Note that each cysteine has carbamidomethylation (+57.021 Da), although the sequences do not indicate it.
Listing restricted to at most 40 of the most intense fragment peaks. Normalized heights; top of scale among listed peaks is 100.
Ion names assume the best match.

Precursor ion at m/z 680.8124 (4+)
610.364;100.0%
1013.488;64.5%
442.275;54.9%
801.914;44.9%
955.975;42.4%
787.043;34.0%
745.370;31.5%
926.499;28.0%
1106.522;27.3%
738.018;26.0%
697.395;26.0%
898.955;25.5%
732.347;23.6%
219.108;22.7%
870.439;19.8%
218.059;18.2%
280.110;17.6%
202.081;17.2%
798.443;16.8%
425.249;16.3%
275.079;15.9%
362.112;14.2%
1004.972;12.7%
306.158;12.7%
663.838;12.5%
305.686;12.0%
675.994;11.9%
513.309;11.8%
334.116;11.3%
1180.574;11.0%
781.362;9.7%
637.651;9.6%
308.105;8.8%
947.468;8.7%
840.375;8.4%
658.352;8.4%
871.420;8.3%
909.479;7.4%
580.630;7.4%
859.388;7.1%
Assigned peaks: 202.081: b3 | 218.059: int. GC | 275.079: int. GGC | 280.110: int. CF-CO | 305.686: y6++ | 308.105: int. CF | 334.116: a4 | 362.112: b4 | 425.249: y4-NH3 | 442.275: y4 | 513.309: y5 | 580.630: y15+++ | 610.364: y6 | 637.651: y17+++ | 663.838: y12++ | 675.994: y18+++ | 697.395: y7 | 738.018: y19+++ | 745.370: y13++ | 787.043: y20+++ | 798.443: y8 | 801.914: y14++ | 859.388: y22+++ | 870.439: y15++ | 898.955: y16++ | 909.479: y9-NH3 | 926.499: y9 | 947.468: y17-NH3++ | 955.975: y17++ | 1004.972: y18-NH3++ | 1013.488: y18++ | 1106.522: y19++
Candidates, best first:
  SGGCFWDNGHLYREDQTSPAPGLR [firm, 99%]
Formula: C117H170N36O38S | Monoisotopic mass: 2719.2197 Da | Matched intensity: 88% | Cleavages seen: 17 of 23 | Protein: Phosphoinositide-3-kinase-interacting protein 1 (PIK3IP1, Q96FE7) | Location: 22-45 | Organism: Homo sapiens | Observed mass: 2719.220 Da | Residues the ladder does not order: S1-G2, R13-D15, P21-R24

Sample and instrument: This one is from Homo sapiens. Sample details: material: urine; method: MStern blot, Q Exactive, 75 min gradient, DDA. Which fragmentation method? HCD.